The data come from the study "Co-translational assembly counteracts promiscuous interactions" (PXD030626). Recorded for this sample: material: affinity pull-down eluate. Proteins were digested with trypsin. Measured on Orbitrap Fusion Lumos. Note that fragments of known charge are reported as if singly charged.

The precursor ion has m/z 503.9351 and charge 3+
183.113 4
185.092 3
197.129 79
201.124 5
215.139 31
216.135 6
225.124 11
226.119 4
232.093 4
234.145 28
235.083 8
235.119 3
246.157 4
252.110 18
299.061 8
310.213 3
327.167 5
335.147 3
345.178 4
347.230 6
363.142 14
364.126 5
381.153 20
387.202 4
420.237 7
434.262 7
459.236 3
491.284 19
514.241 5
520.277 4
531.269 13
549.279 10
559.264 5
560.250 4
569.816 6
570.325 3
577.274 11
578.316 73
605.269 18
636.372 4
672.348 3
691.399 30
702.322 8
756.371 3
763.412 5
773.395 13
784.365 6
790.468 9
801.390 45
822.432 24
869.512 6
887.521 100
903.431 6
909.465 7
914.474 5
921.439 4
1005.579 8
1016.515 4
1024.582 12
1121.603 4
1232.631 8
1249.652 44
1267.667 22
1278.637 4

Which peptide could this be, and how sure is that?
{"EIENHPVISGSISK": 0.99}

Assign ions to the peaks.
int. IS-H2O 183.113
int. PV 197.129
int. IS 201.124
a2 215.139
y2-H2O 216.135
b2-H2O 225.124
int. SGS 232.093
y2 234.145
int. HP 235.119
int. NH 252.110
int. PVI 310.213
int. ISGS 345.178
y3 347.230
int. ENH-H2O 363.142
int. ENH 381.153
y4 434.262
y5 491.284
y11 2+ 569.816
y6 578.316
b5-H2O 605.269
y7 691.399
b6-H2O 702.322
y8 790.468
b7-H2O 801.390
y9-H2O 869.512
y9 887.521
b8-H2O 914.474
y10 1024.582
y11-NH3 1121.603
y12-H2O 1249.652
y12 1267.667

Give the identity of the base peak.
m/z 887.521, ion y9, the last 9 residues (PVISGSISK), charge 1+.

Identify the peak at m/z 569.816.
The signal at m/z 569.816 is annotated y11 2+: the last 11 residues (NHPVISGSISK), charge 2+.

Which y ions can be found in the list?
y2, y3, y4, y5, y6, y7, y8, y9, y10, y11 and y12.

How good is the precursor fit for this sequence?
The calculated value is m/z 503.9351, and the resulting error is 0.0 ppm.